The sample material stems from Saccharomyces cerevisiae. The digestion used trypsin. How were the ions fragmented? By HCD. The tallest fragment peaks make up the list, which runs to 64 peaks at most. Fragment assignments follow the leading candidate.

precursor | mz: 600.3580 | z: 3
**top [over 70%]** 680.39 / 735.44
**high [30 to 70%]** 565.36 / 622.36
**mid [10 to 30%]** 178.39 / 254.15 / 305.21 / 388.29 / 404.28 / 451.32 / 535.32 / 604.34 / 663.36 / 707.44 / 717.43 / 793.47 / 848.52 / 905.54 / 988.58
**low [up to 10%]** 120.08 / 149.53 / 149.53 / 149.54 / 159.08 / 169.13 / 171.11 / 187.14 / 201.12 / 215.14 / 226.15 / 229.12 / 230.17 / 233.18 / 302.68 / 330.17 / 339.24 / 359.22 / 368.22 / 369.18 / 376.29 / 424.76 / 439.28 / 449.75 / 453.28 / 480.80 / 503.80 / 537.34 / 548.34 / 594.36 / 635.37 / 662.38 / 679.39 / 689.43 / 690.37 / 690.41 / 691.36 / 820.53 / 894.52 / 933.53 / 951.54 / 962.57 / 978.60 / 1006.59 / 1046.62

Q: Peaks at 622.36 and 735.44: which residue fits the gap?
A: Gap 113.08: leucine or isoleucine (L/I), residue mass 113.08.

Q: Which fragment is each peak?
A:
451.32 → y1
565.36 → y2
680.39 → y3
793.47 → y4
894.52 → y5
951.54 → y6
404.28 → b1
535.32 → b2
622.36 → b3
735.44 → b4
848.52 → b5
905.54 → b6
1006.59 → b7
548.34 → y2-NH3
662.38 → y3-H2O
663.36 → y3-NH3
933.53 → y6-H2O
1046.62 → y7-H2O
604.34 → b3-H2O
717.43 → b4-H2O
988.58 → b7-H2O
376.29 → a1
707.44 → a4
820.53 → a5
978.60 → a7
594.36 → p-H2O+++
159.08 → int. GT
171.11 → int. LG
187.14 → int. TI-CO
201.12 → int. SL
215.14 → int. TI
229.12 → int. ID
330.17 → int. TID
305.21 → whole tag

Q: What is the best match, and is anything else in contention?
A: [+304.2071]-VMSLLGTIDNK[+304.2071], 0.99

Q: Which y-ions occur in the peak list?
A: y1, y2, y3, y4, y5 and y6.